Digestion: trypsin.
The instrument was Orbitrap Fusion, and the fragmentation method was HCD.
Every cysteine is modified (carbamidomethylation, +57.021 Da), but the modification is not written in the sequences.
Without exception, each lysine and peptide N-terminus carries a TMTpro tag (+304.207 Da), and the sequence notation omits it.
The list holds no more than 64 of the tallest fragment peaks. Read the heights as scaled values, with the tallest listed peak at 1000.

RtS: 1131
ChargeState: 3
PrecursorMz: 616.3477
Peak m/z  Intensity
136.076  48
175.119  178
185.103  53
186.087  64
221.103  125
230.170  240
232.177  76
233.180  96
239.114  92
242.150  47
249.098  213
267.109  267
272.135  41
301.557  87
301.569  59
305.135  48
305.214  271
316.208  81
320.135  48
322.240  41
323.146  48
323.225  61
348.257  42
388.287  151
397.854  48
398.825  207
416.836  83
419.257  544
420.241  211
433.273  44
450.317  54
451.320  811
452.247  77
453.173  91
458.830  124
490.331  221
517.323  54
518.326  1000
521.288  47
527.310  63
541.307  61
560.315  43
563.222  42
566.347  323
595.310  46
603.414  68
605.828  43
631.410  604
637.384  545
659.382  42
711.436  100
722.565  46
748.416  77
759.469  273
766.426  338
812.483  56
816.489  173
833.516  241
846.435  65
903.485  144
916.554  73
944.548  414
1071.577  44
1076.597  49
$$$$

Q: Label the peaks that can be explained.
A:
451.320 y1 +K
566.347 y2 +D
637.384 y3 +A
766.426 y4 +E
903.485 y5 +H
452.247 y5 2+
419.257 b1 +N
518.326 b2 +V
631.410 b3 +L
759.469 b4 +Q
816.489 b5 +G
944.548 b6 +Q
541.307 b7 2+ +H
605.828 b8 2+ +E
748.416 y4-H2O
490.331 a2
603.414 a3
916.554 a6
186.087 int QG
239.114 int HE-CO
242.150 int LQ
249.098 int HE-H2O
267.109 int HE
323.146 int GQH
453.173 int HEAD
305.214 whole tag

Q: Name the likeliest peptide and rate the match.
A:
1. NVLQGQHEADK - confident

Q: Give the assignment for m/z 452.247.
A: Identity of m/z 452.247: y5 2+ - the last 5 residues (HEADK), charge 2+.

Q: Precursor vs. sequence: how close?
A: Computed m/z 616.3471, giving +1.0 ppm error.